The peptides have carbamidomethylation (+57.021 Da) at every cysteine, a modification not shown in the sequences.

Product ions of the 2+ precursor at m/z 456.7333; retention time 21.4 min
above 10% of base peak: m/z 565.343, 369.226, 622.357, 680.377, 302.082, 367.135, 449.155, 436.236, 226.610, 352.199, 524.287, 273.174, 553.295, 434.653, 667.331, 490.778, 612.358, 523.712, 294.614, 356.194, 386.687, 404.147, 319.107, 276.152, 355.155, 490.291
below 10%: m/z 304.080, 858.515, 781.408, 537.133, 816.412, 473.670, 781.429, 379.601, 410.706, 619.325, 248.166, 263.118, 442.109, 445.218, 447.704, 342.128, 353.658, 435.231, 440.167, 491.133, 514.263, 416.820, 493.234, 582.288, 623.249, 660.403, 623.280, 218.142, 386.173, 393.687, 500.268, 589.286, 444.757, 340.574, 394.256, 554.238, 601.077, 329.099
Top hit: MTDPVPPR [99%]
Modified residues: none | Formula: C39H65N11O12S | Precursor mass error: -1.6 ppm | Intensity explained: 24% | Bond coverage: 4 of 7 | Protein's organism: Caulobacter vibrioides | Precursor neutral mass: 911.452 Da
Fragment matches:
m/z 565.34: y5
m/z 369.23: y3
m/z 680.38: y6
m/z 352.20: y3-NH3
m/z 781.43: y7
m/z 623.28: b6-H2O

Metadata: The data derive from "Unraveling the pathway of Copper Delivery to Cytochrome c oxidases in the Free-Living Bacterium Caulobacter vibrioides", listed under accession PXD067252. The sample was taken from Caulobacter vibrioides NA1000. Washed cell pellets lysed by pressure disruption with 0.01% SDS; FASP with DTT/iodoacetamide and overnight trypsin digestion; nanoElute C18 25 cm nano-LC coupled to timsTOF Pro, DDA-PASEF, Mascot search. Experimental condition: strain: NA1000; material: whole cells. Digestion: trypsin. Instrument of acquisition: timsTOF Pro.